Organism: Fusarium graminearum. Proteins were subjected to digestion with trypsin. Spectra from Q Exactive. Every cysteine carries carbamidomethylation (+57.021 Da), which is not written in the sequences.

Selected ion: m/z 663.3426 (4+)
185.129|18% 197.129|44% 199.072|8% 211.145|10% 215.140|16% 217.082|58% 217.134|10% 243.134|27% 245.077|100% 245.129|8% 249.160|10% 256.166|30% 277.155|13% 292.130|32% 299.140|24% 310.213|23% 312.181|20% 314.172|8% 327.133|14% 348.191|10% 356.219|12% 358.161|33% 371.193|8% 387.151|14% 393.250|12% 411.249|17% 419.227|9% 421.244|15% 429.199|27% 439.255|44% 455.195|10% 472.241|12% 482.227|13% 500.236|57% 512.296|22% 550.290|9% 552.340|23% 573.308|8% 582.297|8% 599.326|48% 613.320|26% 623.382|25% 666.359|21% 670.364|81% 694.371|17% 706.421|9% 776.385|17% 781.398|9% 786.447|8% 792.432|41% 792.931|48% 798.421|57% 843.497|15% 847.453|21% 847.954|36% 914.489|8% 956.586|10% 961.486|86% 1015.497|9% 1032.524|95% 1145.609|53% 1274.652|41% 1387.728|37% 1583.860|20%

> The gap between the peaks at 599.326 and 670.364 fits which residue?
Gap: 71.038 | Match: alanine (A) | Residue mass: 71.037

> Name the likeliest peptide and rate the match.
* DEIAAIYYQPVLELAYQASTVHR (confidence 99%)

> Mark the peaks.
- b2, 245.077
- y9, 1032.524
- y8, 961.486
- y6, 670.364
- a2, 217.082
- b5, 500.236
- y7, 798.421
- y10, 1145.609
- y14(2+)+i, 792.931
- y5, 599.326
- int(PVLE), 439.255
- int(PV), 197.129
- y11, 1274.652
- y14(2+), 792.432
- y12, 1387.728
- y15-NH3(2+), 847.954
- b3, 358.161
- int(YQ), 292.130
- int(IAA), 256.166
- b4, 429.199
- int(EI), 243.134
- b6, 613.320
- int(PVLELA), 623.382
- int(YY-CO), 299.140
- int(PVLEL), 552.340
- int(PVL), 310.213
- y4, 512.296
- y15-H2O(2+), 847.453
- y14, 1583.860
- y2, 312.181
- int(IA), 185.129
- y3, 411.249
- y12(2+), 694.371
- b7, 776.385
- int(EI-CO), 215.140
- int(YY), 327.133
- b5-H2O, 482.227
- int(IY), 277.155
- int(LEL), 356.219
- y8-H2O(2+), 472.241
- int(YYQ), 455.195
- int(AIY), 348.191
- int(IY-CO), 249.160
- int(AAIY), 419.227
- y9-NH3, 1015.497
- y7-NH3, 781.398
- int(EIA), 314.172
- y10(2+), 573.308
- y5-NH3, 582.297

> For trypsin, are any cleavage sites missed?
No.

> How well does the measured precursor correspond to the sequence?
The deviation from the calculated m/z of 663.3432 is -1.0 ppm.

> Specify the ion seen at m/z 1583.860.
m/z 1583.860 is assigned as y14, that is, the last 14 residues (PVLELAYQASTVHR), charge 1+.

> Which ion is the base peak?
m/z 245.077 is b2: the first 2 residues (DE), charge 1+.